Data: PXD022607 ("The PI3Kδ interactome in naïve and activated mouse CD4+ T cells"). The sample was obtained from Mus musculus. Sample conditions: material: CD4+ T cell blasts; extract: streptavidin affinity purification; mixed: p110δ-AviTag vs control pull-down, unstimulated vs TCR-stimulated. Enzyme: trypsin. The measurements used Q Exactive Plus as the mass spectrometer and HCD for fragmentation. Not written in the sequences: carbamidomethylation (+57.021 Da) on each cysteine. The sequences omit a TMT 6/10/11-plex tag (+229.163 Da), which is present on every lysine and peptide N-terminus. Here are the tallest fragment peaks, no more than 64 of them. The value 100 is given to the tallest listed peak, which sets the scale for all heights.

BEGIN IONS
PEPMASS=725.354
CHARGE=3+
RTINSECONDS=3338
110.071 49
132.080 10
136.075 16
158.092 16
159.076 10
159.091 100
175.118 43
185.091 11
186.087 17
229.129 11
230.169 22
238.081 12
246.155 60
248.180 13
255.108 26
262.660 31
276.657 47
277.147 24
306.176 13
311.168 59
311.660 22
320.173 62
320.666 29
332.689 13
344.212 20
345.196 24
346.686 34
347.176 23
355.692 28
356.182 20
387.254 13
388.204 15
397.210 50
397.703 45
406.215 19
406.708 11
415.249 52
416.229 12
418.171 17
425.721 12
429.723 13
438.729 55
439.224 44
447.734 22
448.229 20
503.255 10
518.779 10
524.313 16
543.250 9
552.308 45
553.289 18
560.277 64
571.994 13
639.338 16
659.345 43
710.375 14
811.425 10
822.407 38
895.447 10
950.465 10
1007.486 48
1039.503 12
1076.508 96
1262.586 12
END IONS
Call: NAHSATTWS[Dehydrated]GQYVGGAEAR
Reliability: high
Competing matches: none found
Molecular formula: C91[13C]4H141N28[15N]O30; Monoisotopic mass: 2173.0504 Da; Explained intensity: 76%; Bond coverage: 16 of 18; From protein: Streptavidin (P22629); Precursor neutral mass: 2173.040 Da; Order not shown by the fragments: G15-E17
Interpreted peaks:
159.091 immonium W
1076.508 y11
560.277 y6
320.173 b4^2
246.155 y2
311.168 b4-18^2
415.249 b2
397.210 b6-18^2
110.071 immonium H
1007.486 y10
276.657 b3^2
397.703 b6-17^2
552.308 b3
175.118 y1
659.345 y7
822.407 y8
346.686 b5-18^2
355.692 b5^2
255.108 int(S[Dehydrated]GQ)
347.176 b5-17^2
447.734 b7-18^2
311.660 b4-17^2
230.169 cleaved tag
448.229 b7-17^2
344.212 b1
406.215 b6^2
418.171 int(S[Dehydrated]GQY)
186.087 int(GQ)
158.092 y1-17
524.313 a3
639.338 b4
136.075 immonium Y
710.375 b5
387.254 a2
1262.586 y12
229.129 y2-17
950.465 y9
895.447 b7-17
503.255 y5
159.076 int(SA)
811.425 b6
543.250 y6-17